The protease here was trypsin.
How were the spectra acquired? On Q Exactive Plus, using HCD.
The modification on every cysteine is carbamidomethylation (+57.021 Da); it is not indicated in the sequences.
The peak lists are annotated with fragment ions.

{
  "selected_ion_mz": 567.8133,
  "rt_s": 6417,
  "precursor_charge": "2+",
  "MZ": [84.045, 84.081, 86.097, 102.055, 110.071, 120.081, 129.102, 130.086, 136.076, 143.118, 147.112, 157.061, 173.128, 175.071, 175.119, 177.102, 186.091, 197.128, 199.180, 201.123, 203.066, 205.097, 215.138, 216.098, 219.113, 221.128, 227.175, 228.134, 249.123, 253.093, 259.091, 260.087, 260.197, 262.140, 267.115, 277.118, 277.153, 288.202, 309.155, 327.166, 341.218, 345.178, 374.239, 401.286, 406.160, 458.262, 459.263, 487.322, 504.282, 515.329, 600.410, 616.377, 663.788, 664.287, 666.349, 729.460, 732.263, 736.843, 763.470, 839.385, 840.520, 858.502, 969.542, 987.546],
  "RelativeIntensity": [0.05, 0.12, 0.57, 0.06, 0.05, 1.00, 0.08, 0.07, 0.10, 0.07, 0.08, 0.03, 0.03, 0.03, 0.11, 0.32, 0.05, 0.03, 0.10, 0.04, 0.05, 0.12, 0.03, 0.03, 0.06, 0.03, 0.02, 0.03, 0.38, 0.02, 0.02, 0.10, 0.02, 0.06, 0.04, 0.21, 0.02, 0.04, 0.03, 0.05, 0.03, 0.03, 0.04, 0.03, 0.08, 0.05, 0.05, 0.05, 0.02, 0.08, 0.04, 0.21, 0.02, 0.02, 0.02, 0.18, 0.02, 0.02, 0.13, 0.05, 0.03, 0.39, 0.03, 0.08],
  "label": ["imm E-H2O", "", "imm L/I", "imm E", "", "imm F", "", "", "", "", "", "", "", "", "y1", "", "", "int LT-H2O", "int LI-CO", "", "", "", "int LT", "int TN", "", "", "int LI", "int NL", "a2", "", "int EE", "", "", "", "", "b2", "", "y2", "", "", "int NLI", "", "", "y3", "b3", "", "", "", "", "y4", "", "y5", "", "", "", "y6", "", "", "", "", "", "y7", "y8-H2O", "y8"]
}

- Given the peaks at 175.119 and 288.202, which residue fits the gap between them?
  The observed gap, 113.083, agrees with the residue mass of leucine or isoleucine (L/I), 113.084.

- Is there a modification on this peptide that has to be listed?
  No.

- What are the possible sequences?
  FEELTNLIR (very high, 99%)
Likely also present: SDGIYIINLK (2+, m/z 568.32): y1 147.112, b2 203.066, b3 260.087, y2 260.197, y3 374.239, y4 487.322, y5 600.410, y6 763.470